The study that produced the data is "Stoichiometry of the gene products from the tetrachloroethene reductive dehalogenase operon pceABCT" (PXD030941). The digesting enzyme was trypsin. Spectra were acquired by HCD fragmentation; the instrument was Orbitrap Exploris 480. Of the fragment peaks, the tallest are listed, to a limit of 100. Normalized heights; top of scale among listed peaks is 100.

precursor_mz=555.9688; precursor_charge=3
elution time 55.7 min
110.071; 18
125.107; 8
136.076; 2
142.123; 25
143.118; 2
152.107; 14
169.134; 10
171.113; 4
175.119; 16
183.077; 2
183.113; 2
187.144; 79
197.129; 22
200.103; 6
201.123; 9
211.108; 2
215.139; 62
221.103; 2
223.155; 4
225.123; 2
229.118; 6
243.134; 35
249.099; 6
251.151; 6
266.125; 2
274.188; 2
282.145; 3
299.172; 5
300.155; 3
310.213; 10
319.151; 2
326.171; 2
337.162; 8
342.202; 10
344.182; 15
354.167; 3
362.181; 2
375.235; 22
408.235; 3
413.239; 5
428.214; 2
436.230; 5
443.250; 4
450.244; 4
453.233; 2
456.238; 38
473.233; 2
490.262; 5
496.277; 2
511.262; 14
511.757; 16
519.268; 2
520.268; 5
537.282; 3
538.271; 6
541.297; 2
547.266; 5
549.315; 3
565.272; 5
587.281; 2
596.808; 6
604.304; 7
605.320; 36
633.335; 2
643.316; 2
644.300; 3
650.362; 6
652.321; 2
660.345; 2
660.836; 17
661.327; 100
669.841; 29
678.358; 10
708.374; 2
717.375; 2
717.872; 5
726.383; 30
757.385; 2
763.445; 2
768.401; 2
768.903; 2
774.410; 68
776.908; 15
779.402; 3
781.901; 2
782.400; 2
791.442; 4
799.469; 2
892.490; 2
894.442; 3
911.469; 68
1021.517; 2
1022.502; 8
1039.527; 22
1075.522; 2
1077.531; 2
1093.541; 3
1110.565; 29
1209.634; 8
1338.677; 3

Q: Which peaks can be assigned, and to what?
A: 110.07 -> imm(H), 143.12 -> internal VA-CO, 171.11 -> internal VA, 175.12 -> y1, 183.11 -> internal TV-H2O, 187.14 -> a2, 197.13 -> b2-H2O, 200.10 -> internal AQ, 201.12 -> internal TV, 211.11 -> internal EV-H2O, 215.14 -> b2, 223.16 -> internal HL-CO, 225.12 -> internal LE-H2O, 229.12 -> internal EV, 243.13 -> internal LE, 251.15 -> internal HL, 266.13 -> internal QH, 274.19 -> y2, 282.15 -> internal EVA-H2O, 299.17 -> internal VAQ, 300.16 -> internal EVA, 310.21 -> b3-H2O, 326.17 -> internal TLE-H2O, 337.16 -> internal AQH, 342.20 -> internal LEV, 344.18 -> internal TLE, 375.24 -> y3, 413.24 -> internal LEVA, 428.21 -> internal EVAQ, 436.23 -> internal VAQH, 443.25 -> internal TLEV, 450.24 -> internal AQHL, 456.24 -> y8++, 473.23 -> y4-NH3, 490.26 -> y4, 511.26 -> y9-H2O++, 511.76 -> y9-NH3++, 520.27 -> y9++, 587.28 -> y5-NH3, 596.81 -> y11-NH3++, 604.30 -> y5, 605.32 -> y11++, 643.32 -> y6-H2O, 644.30 -> y6-NH3, 660.84 -> y12-H2O++, 661.33 -> y6, 669.84 -> y12++, 717.38 -> y13-H2O++, 717.87 -> y13-NH3++, 726.38 -> y13++, 757.39 -> y7-NH3, 768.40 -> y14-NH3++, 768.90 -> y14-NH3++ iso1, 774.41 -> y7, 776.91 -> y14++, 892.49 -> b8, 894.44 -> y8-NH3, 911.47 -> y8, 1021.52 -> y9-H2O, 1022.50 -> y9-NH3, 1039.53 -> y9, 1093.54 -> y10-NH3, 1110.57 -> y10, 1209.63 -> y11, 1338.68 -> y12

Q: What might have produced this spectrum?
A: LTLEVAQHLGNDTVR
Conf.: high, 99%

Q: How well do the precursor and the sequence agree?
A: theoretical_mz=555.9688; error=0.0 ppm.

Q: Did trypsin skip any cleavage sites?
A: Count: 0.